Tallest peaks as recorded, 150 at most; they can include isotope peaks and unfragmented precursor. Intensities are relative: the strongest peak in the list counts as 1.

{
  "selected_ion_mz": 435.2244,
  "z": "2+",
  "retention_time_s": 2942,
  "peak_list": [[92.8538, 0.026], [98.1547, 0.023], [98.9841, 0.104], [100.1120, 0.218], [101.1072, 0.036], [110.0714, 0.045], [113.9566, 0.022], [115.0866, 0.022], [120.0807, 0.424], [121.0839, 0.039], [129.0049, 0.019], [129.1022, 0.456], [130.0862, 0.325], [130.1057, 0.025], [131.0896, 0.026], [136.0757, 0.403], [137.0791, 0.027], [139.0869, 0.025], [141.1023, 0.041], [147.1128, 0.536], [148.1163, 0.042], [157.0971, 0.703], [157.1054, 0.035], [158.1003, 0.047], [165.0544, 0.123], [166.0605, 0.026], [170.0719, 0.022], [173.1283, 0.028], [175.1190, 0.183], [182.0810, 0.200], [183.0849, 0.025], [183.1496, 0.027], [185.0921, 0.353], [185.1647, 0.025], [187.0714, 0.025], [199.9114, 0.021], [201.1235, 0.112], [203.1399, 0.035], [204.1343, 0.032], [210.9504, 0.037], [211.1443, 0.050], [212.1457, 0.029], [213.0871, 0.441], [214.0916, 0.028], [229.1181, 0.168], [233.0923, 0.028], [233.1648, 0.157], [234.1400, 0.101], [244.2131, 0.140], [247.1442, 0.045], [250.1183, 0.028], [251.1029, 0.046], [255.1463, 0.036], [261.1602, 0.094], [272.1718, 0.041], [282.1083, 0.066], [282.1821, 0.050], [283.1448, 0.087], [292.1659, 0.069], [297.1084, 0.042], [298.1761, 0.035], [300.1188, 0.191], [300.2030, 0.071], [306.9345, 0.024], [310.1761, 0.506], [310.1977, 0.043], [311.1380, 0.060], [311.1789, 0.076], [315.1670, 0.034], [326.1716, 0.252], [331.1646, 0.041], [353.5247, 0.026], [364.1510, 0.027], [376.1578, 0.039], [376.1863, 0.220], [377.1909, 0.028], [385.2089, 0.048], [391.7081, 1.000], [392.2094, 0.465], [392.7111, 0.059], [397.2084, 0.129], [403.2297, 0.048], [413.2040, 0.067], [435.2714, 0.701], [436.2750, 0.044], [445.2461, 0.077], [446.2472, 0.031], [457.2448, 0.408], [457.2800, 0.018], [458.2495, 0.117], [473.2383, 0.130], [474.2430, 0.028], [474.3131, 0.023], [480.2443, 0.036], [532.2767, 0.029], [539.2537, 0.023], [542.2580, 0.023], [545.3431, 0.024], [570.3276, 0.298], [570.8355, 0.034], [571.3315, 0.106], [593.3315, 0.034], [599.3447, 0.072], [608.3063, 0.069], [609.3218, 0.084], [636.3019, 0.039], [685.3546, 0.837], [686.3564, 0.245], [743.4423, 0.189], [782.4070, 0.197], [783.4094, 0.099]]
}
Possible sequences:
- SPDIFYK: 99%
Mods: none | Mass error: +1.4 ppm | Matched intensity: 72% | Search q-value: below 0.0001 | Residues whose order the peaks leave open: none
Peak annotations:
| m/z | ion |
|---|---|
| 391.71 | y6(2+) |
| 685.35 | y5 |
| 157.10 | a2 |
| 147.11 | y1 |
| 310.18 | y2 |
| 392.21 | y6(2+) isotope |
| 129.10 | y1-18 |
| 213.09 | internal PD |
| 120.08 | Imm-F |
| 457.24 | y3 |
| 136.08 | Imm-Y |
| 185.09 | b2 |
| 130.09 | y1-17 |
| 570.33 | y4 |
| 326.17 | internal PDI |
| 686.36 | y5 isotope |
| 376.19 | internal DIF |
| 782.41 | y6 |
| 300.12 | b3 |
| 229.12 | internal DI |
| 233.16 | internal IF-28 |
| 473.24 | internal PDIF |
| 458.25 | y3 isotope |
| 201.12 | internal DI-28 |
| 571.33 | y4 isotope |
| 783.41 | y6 isotope |
| 261.16 | internal IF |
| 283.14 | internal FY-28 |
| 311.18 | y2 isotope |
| 292.17 | y2-18 |
| 413.20 | b4 |
| 282.11 | b3-18 |
| 311.14 | internal FY |
| 392.71 | y6(2+) 2nd isotope |
| 385.21 | a4 |
| 158.10 | a2 isotope |
| 148.12 | y1 isotope |
| 636.30 | internal PDIFY |
| 121.08 | Imm-F isotope |
| 101.11 | Imm-K |
| 214.09 | internal PD isotope |
| 377.19 | internal DIF isotope |
| 474.24 | internal PDIF isotope |
| 137.08 | Imm-Y isotope |
| 131.09 | y1-17 isotope |
| 130.11 | y1-18 isotope |
| 539.25 | internal DIFY |
| 542.26 | b5-18 |

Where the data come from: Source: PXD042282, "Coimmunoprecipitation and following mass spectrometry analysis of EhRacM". Species of origin: Entamoeba histolytica HM-1:IMSS. The sample: strain: HM-1:IMSS; material: trophozoites; genotype: HA-EhRacM overexpression; treatment: DSP crosslinking; medium: BIS medium; extract: anti-HA co-immunoprecipitation eluate. Proteolysis: trypsin. Instrument used: Orbitrap Fusion Lumos.